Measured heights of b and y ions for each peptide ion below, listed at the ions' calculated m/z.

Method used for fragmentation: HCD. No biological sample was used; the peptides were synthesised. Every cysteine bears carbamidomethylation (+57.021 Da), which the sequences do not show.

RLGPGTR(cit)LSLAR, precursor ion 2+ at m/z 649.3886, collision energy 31
175.119 → 10000 [y1] / 270.192 → 600 [b2] / 446.272 → 600 [y4] / 470.272 → 500 [b9++] / 486.285 → 600 [y9++] / 514.796 → 500 [y10++]
559.356 → 700 [y5] / 562.333 → 500 [b11++] / 582.336 → 500 [b6] / 852.505 → 1500 [b8] / 939.537 → 2000 [b9] / 971.563 → 500 [y9]
1028.585 → 1801 [y10] / 1052.621 → 1899 [b10] / 1123.658 → 5298 [b11] / 1141.669 → 2800 [y11]

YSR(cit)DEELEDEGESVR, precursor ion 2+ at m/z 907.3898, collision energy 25
175.119 → 1700 [y1] / 251.103 → 1700 [b2] / 274.187 → 800 [y2] / 361.219 → 3101 [y3] / 408.188 → 1801 [b3] / 490.262 → 900 [y4]
523.215 → 1400 [b4] / 547.283 → 4399 [y5] / 634.252 → 200 [b10++] / 652.257 → 1100 [b5] / 676.326 → 2800 [y6] / 703.799 → 100 [y12++]
781.300 → 1100 [b6] / 782.342 → 2700 [y13++] / 791.353 → 7202 [y7] / 825.858 → 1200 [y14++] / 894.384 → 1000 [b7] / 920.396 → 10000 [y8]
1023.427 → 500 [b8] / 1033.480 → 7900 [y9] / 1138.453 → 200 [b9] / 1162.522 → 5298 [y10] / 1267.496 → 500 [b10] / 1291.565 → 3201 [y11]
1406.592 → 6899 [y12] / 1453.560 → 200 [b12]

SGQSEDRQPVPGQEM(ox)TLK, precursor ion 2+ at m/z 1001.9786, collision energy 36
145.061 → 200 [b2] / 147.113 → 1400 [y1] / 260.197 → 1500 [y2] / 273.119 → 300 [b3] / 360.151 → 100 [b4] / 361.245 → 1200 [y3]
508.280 → 500 [y4] / 542.755 → 200 [b10++] / 604.221 → 100 [b6] / 637.323 → 400 [y5] / 700.372 → 300 [y12++] / 748.342 → 200 [b14++]
760.322 → 1600 [b7] / 822.403 → 200 [y7] / 888.381 → 1801 [b8] / 919.455 → 2300 [y8] / 985.433 → 500 [b9] / 1084.502 → 10000 [b10]
1115.577 → 300 [y10] / 1181.555 → 100 [b11] / 1238.576 → 400 [b12] / 1366.635 → 600 [b13] / 1495.677 → 700 [b14]

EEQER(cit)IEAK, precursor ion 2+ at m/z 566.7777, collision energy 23
147.113 → 2200 [y1] / 218.150 → 5601 [y2] / 259.092 → 2300 [b2] / 347.193 → 10000 [y3] / 373.706 → 100 [y6++] / 387.151 → 700 [b3]
437.735 → 4399 [y7++] / 460.277 → 7998 [y4] / 502.256 → 400 [y8++] / 516.194 → 400 [b4] / 617.362 → 3701 [y5] / 673.279 → 300 [b5]
746.404 → 4399 [y6] / 786.363 → 200 [b6] / 874.463 → 3201 [y7] / 915.405 → 200 [b7]

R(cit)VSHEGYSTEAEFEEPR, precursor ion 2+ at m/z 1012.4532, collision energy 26
257.161 → 300 [b2] / 272.172 → 3601 [y2] / 401.214 → 1300 [y3] / 481.252 → 800 [b4] / 530.257 → 400 [y4] / 610.294 → 1899 [b5]
677.325 → 1700 [y5] / 806.368 → 500 [y6] / 830.379 → 400 [b7] / 840.860 → 2500 [y14++] / 877.405 → 1000 [y7] / 884.376 → 6699 [y15++]
933.911 → 10000 [y16++] / 1006.448 → 800 [y8] / 1107.495 → 800 [y9] / 1147.501 → 300 [b10] / 1194.527 → 2400 [y10] / 1347.581 → 300 [b12]
1357.591 → 300 [y11] / 1414.612 → 3301 [y12] / 1543.655 → 1300 [y13] / 1752.735 → 400 [b15]